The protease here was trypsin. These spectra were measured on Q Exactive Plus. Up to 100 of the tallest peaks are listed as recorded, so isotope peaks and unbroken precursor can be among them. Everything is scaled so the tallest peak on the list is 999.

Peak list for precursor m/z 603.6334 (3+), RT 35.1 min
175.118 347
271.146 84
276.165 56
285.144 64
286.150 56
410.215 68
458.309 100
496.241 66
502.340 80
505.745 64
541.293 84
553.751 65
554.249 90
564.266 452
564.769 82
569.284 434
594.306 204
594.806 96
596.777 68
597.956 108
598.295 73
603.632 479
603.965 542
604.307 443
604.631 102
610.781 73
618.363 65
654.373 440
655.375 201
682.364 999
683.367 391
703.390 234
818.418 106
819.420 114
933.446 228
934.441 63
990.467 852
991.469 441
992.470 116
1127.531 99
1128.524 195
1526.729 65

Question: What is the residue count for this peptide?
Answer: It has 15 residues.

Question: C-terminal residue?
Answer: Arginine, i.e. R.

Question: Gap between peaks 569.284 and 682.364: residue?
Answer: Difference 113.080, in line with leucine or isoleucine (L/I) (residue mass 113.084).

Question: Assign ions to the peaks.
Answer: y1 = 175.118, y4 = 458.309, y6 = 703.390, y7 = 818.418, y8 = 933.446, y9 = 990.467, y10 = 1127.531, y10^2 = 564.266, b4 = 569.284, b4^2 = 285.144, b5 = 682.364, b6 = 819.420, b6^2 = 410.215, b8^2 = 496.241, b9^2 = 553.751, b10^2 = 610.781, a5 = 654.373, precursor-NH3^3 = 597.956, precursor^3 = 603.632, y10^2 M+1 = 564.769, precursor-NH3^3 M+1 = 598.295, precursor^3 M+1 = 603.965, a5 M+1 = 655.375, b5 M+1 = 683.367, y9 M+1 = 991.469, y9 M+2 = 992.470

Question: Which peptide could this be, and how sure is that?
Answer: REPWLHGDDNMAVIR
Assignment confidence: very high

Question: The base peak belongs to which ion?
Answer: Peak m/z 682.364 -> b5: the first 5 residues (REPWL), charge 1+.

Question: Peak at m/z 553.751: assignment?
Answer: The annotation at m/z 553.751 is b9^2, which stands for the first 9 residues (REPWLHGDD), charge 2+.

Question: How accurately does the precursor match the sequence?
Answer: Using the theoretical m/z of 603.6335, one obtains an error of -0.2 ppm.

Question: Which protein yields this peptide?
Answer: Neutral alpha-glucosidase AB (XELAEV_18022257mg, A0A974D4G3), residues 740 to 754; the same sequence is also encoded elsewhere (other genes: 1).